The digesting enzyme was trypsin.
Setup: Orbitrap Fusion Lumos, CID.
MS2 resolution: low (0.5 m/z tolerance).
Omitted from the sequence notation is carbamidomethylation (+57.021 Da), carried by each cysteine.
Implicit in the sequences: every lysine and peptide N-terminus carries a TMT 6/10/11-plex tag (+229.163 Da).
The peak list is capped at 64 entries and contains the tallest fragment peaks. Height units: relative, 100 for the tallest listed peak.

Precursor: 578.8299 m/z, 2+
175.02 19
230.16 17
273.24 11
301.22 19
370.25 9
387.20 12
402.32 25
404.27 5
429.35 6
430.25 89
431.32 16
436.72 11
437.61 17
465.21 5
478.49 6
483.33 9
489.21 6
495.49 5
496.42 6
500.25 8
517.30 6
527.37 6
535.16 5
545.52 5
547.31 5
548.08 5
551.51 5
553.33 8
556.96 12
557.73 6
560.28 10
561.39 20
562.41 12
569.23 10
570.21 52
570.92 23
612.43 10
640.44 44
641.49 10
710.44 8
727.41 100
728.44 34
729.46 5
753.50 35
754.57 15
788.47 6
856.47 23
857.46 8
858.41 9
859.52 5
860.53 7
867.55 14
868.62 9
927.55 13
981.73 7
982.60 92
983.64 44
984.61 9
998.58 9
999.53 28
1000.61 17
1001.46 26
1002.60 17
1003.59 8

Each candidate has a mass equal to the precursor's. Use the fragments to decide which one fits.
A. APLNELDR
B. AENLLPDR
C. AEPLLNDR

Choice C (AEPLLNDR).

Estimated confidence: 99%
Fragment matches:
175.02,y1
404.27,y3
517.30,y4
727.41,y6
856.47,y7
301.22,b1
430.25,b2
527.37,b3
640.44,b4
753.50,b5
867.55,b6
982.60,b7
387.20,y3-NH3
500.25,y4-NH3
710.44,y6-NH3
273.24,a1
402.32,a2
612.43,a4 or y5-H2O
570.21,parent-H2O 2+
431.32,b2 13C
641.49,b4 13C
728.44,y6 13C
754.57,b5 13C
857.46,y7 13C
868.62,b6 13C
983.64,b7 13C